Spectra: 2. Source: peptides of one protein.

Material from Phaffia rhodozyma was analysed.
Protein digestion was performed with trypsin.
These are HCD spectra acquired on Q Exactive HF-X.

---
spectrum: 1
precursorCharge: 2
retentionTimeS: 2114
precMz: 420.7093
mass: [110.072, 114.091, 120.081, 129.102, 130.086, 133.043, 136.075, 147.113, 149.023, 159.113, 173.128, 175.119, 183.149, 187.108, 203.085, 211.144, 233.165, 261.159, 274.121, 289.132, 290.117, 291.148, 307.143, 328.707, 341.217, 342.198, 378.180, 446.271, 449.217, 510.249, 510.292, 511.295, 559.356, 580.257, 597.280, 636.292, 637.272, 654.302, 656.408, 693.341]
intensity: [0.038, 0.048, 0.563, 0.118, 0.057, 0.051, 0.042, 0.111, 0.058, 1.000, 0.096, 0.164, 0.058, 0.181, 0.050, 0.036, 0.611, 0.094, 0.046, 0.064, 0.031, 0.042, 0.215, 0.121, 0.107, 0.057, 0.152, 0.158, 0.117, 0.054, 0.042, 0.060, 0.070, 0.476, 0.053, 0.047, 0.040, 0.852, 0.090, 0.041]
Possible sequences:
* FIMAAC(cam)K [99%]
Marked peaks: 120.081 (immonium F); 129.102 (y(1)-H2O); 130.086 (y(1)-NH3); 133.043 (immonium C(cam)); 147.113 (y(1)); 233.165 (a(2)); 261.159 (b(2)); 274.121 (internal-MAA); 289.132 (y(2)-H2O); 290.117 (y(2)-NH3); 307.143 (y(2)); 378.180 (y(3)); 449.217 (y(4)); 580.257 (y(5)); 693.341 (y(6))

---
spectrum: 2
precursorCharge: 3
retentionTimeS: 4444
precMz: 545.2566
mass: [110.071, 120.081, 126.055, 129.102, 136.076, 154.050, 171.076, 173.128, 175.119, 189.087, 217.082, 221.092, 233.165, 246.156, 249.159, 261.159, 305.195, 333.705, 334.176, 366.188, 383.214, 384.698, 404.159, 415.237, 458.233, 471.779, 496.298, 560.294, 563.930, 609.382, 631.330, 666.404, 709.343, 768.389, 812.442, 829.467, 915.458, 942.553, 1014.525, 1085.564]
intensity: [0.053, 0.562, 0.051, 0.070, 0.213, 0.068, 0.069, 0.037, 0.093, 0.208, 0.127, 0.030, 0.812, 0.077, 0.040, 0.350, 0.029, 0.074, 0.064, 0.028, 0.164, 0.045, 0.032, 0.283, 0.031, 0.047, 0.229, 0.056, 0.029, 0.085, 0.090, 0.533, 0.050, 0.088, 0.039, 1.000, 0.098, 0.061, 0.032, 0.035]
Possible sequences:
* SEGGSMAVFHAAAWGR [99%]
Marked peaks: 110.071 (immonium H); 120.081 (immonium F); 175.119 (y(1)); 189.087 (a(2)); 217.082 (b(2)); 384.698 (y(7)^2); 458.233 (y(8)^2); 560.294 (y(5)); 631.330 (y(6)); 709.343 (y(14)^2); 768.389 (y(7)); 915.458 (y(8)); 1014.525 (y(9)); 1085.564 (y(10))
Probably co-isolated: FLYGLIHAR (2+, m/z 545.31): 246.156 (y(2)); 261.159 (b(2)); 383.214 (y(3)); 496.298 (y(4)); 609.382 (y(5)); 666.404 (y(6)); 829.467 (y(7)); 942.553 (y(8))

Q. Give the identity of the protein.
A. Eukaryotic translation initiation factor 3 subunit A (TIF32, A0A0F7SLV8).

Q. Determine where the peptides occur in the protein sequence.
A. SEGGSMAVFHAAAWGR (296-311), FIMAACK (477-483).

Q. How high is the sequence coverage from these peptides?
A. A total of 23 of 1020 residues (2%).